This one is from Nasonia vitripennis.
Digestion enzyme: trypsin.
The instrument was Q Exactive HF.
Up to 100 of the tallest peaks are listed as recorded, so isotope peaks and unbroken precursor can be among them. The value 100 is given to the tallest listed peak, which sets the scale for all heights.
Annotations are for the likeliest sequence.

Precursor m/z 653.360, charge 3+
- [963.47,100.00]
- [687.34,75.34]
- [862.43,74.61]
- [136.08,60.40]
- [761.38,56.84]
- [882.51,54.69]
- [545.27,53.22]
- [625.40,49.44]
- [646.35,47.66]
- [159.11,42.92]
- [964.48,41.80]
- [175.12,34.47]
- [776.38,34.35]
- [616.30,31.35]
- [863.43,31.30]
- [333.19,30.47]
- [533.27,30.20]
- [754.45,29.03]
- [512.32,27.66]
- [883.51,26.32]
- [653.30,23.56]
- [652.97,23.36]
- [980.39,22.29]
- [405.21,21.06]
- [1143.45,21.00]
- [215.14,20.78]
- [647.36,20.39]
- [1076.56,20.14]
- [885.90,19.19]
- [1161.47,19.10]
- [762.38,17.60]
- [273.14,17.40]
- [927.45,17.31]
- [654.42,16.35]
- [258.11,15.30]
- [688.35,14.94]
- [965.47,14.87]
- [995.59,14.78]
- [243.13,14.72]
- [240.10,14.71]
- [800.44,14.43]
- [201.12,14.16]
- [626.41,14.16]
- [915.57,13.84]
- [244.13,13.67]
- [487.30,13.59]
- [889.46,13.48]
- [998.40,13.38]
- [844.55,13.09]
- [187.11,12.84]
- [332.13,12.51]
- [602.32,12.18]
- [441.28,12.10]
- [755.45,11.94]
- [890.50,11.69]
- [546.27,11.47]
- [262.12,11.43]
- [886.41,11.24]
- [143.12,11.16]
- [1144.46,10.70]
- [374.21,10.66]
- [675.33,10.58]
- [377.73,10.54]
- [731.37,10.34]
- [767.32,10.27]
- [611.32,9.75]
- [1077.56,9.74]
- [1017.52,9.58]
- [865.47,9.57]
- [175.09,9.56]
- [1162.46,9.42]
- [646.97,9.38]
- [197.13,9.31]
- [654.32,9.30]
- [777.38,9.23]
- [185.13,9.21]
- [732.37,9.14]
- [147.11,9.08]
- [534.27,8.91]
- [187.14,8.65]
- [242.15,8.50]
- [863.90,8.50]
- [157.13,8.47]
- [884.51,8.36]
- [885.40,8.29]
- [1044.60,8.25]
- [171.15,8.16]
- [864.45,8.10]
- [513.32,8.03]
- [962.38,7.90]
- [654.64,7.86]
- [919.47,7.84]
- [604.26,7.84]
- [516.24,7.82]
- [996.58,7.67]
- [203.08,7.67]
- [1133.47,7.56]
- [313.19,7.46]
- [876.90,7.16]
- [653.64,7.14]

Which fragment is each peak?
175.12 is y1 | 313.19 is internal-AQL | 377.73 is b7^2+ | 405.21 is y3 | 441.28 is b4 | 512.32 is b5 | 513.32 is b5 iso1 | 516.24 is y4-NH3 | 533.27 is y4 | 534.27 is y4 iso1 | 625.40 is b6 | 626.41 is b6 iso1 | 646.35 is y5 | 647.36 is y5 iso1 | 754.45 is b7 | 755.45 is b7 iso1 | 761.38 is y6 | 762.38 is y6 iso1 | 862.43 is y7 | 863.43 is y7 iso1 | 865.47 is b8-NH3 | 882.51 is b8 | 883.51 is b8 iso1 | 884.51 is b8 iso2 | 963.47 is y8 | 964.48 is y8 iso1 | 965.47 is y8 iso2 | 995.59 is b9 | 1076.56 is y9 | 1077.56 is y9 iso1

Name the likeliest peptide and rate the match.
KAQLAIEQLTTDLQTER (very strong, 99%)

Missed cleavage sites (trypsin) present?
The chain stayed uncut after K1, which makes 1.

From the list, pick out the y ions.
y1, y3, y4, y5, y6, y7, y8 and y9.